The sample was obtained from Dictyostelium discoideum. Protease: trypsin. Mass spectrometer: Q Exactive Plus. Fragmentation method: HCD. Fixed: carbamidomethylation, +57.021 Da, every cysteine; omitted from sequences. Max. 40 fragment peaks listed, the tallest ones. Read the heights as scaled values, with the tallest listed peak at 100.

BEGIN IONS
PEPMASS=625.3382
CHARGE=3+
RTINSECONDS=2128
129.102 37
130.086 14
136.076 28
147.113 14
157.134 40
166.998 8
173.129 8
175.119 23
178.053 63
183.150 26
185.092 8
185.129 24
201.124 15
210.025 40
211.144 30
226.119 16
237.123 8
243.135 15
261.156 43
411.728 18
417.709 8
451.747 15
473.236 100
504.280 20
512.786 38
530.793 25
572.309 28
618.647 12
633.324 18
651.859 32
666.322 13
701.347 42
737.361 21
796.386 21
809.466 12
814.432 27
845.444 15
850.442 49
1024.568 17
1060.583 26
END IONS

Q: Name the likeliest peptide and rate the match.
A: ALATEHNIPLIEVPDNK (prob. 99%)

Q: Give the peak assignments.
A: y1 147.11 | y2 261.16 | y4 473.24 | y4(2+) 237.12 | y5 572.31 | y6 701.35 | y7 814.43 | y9 1024.57 | y9(2+) 512.79 | y15(2+) 845.44 | b2 185.13 | b7 737.36 | b8 850.44 | b10 1060.58 | b10(2+) 530.79 | b12(2+) 651.86 | y1-18 129.10 | y1-17 130.09 | y9-17(2+) 504.28 | a2 157.13 | internal IP-28 183.15 | internal IP 211.14 | internal IE 243.14

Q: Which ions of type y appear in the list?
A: y1, y2, y4, y5, y6, y7, y9 and y15.

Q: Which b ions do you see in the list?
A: b2, b7, b8, b10 and b12.